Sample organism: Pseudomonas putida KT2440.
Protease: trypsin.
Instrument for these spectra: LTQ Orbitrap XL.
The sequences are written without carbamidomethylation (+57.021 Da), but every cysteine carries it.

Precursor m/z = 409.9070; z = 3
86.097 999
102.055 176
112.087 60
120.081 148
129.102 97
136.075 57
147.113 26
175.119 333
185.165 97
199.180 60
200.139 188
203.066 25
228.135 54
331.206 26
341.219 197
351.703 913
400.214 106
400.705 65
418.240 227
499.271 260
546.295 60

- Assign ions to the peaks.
  175.119 = y1, 331.206 = y3, 418.240 = y4, 546.295 = y5, 228.135 = b2, 341.219 = b3, 200.139 = a2, 86.097 = L/I immonium, 102.055 = E immonium, 112.087 = R-NH3 immonium

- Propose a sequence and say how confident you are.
  NLLLVEQSGVR (very strong)

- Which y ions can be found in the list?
  y1, y3, y4 and y5.

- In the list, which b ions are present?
  b2 and b3.

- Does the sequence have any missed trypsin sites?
  None were missed.